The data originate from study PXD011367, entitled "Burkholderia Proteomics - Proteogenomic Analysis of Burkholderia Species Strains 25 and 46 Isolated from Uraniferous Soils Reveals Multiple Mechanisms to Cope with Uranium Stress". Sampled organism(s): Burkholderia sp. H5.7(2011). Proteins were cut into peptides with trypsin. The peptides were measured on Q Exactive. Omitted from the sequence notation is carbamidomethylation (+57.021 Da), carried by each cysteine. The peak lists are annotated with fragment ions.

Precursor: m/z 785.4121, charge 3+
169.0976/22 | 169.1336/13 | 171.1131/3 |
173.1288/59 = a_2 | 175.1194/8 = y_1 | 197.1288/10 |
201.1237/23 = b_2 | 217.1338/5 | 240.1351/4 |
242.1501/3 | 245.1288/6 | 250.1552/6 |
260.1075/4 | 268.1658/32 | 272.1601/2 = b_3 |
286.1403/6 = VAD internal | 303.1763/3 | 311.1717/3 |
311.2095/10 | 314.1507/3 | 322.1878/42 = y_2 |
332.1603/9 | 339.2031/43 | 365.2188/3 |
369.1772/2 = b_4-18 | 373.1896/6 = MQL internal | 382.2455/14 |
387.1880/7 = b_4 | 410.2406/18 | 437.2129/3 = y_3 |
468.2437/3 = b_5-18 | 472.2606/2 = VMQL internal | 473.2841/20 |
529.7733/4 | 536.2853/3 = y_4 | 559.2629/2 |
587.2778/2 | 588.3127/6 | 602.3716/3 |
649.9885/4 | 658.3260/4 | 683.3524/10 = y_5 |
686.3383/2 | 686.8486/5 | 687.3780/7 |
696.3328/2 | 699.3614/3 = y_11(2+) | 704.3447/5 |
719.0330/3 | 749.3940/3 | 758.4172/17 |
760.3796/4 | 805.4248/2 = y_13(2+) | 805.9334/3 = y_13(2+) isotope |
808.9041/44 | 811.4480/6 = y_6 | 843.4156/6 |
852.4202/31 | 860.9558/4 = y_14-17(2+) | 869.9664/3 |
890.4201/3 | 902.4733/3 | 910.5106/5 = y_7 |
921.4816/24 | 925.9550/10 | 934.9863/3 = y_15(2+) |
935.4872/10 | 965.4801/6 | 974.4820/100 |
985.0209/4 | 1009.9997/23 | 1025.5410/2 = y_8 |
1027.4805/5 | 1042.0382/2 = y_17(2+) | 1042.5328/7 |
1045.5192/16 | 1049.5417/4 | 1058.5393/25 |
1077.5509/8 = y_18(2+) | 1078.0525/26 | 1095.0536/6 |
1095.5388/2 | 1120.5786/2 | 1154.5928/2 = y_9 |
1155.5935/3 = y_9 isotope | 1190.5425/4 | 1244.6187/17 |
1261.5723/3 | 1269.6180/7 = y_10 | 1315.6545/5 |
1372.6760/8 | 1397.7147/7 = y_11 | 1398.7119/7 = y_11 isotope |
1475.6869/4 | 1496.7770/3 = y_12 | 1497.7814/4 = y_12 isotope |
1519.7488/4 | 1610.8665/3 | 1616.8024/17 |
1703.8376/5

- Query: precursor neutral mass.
  Using (m/z − 1.00728) × 3, the mass is 2353.214 Da.

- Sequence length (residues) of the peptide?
  20 amino acid residues.

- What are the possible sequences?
  #1 TVADVMQLVKDEDVKFVDFR	almost certain, 99%

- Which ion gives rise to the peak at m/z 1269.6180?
  m/z 1269.6180 is assigned as y_10, that is, the last 10 residues (DEDVKFVDFR), charge 1+.

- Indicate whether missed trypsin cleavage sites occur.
  2, namely after K10 and K15.

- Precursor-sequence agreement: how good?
  The computed m/z is 785.4069; the error is therefore +6.7 ppm.

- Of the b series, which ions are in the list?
  b2, b3 and b4.